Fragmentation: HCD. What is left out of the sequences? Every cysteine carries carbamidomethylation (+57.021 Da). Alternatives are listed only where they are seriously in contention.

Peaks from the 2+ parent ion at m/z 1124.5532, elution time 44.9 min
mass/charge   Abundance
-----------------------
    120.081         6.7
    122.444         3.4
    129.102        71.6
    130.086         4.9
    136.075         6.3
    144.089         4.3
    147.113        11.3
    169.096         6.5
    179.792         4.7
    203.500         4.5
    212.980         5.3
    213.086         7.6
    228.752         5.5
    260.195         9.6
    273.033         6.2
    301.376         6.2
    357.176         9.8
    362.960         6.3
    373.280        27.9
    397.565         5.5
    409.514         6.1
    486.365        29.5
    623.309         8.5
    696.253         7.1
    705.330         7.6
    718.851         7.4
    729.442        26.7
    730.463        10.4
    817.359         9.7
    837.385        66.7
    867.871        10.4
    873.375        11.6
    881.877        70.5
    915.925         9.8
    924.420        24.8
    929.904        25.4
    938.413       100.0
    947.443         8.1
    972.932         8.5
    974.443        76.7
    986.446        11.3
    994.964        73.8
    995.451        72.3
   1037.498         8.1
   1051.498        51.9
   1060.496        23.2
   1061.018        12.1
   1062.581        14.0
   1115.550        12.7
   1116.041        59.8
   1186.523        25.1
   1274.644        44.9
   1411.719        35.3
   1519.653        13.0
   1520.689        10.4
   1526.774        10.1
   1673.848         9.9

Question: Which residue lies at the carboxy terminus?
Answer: K, lysine.

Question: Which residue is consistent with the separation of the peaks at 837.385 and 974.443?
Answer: The interval measures 137.058 and matches histidine (H), residue mass 137.059.

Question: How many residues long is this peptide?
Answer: The peptide has 19 residues.

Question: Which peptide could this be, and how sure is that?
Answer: KGQFNFDHPDAFDNELILK 0.99

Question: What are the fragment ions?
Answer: imm F (120.081); y(1)-18 (129.102); y(1)-17 (130.086); y(1) (147.113); b(2)-17 (169.096); int PD (213.086); y(2) (260.195); int NEL (357.176); y(3) (373.280); y(4) (486.365); b(6)-17 (705.330); y(6) (729.442); b(14)^2+ (817.359); b(7) (837.385); b(15)-17^2+ (873.375); b(15)^2+ (881.877); b(16)-17^2+ (929.904); b(16)^2+ (938.413); b(8) (974.443); b(17)-17^2+ (986.446); b(17)^2+ (994.964); b(18)^2+ (1051.498); y(18)^2+ (1060.496); y(9) (1062.581); precursor-18^2+ (1115.550); precursor-17^2+ (1116.041); b(10) (1186.523); y(11) (1274.644); y(12) (1411.719); b(13) (1519.653)

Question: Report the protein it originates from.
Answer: Uridine-cytidine kinase 2 (UCK2, Q9BZX2), residues 78 to 96.

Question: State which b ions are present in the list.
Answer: b7, b8, b10, b13, b14, b15, b16, b17 and b18.